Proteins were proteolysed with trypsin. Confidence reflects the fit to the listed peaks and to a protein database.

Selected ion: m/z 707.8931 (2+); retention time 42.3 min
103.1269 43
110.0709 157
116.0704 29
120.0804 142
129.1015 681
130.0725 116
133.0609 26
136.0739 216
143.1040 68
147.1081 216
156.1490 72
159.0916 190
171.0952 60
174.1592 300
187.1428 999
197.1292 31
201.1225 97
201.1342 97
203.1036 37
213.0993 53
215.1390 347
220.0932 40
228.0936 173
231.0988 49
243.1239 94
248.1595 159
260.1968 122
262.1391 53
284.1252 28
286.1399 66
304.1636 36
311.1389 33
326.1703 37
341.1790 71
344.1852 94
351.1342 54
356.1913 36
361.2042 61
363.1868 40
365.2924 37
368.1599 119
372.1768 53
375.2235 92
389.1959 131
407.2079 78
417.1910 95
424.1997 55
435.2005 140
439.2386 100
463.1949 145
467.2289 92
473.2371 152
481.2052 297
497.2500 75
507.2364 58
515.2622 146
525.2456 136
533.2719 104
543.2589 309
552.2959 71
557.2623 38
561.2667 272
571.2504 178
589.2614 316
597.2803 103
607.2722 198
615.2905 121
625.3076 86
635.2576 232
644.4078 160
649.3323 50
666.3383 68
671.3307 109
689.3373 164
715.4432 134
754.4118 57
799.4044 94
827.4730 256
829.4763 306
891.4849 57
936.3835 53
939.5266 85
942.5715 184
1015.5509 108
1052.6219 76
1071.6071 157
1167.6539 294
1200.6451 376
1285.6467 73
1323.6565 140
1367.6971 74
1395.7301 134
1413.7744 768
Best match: TIEEINAGIVDIK (almost certain)
Modified residues: none; Precursor error: +0.1 ppm; Matched intensity: 29%; Order taken from the database: T1-I2, G8-V10, I12-K13
Assigned peaks: y1-H2O at 129.1015; a2 at 187.1428; b2-H2O at 197.1292; b2 at 215.1390; y2 at 260.1968; b3-H2O at 326.1703; b3 at 344.1852; INAG internal at 356.1913; IEE internal at 372.1768; y3 at 375.2235; y6 at 644.4078; y7 at 715.4432; y8 at 829.4763; y9 at 942.5715; y10 at 1071.6071; y11 at 1200.6451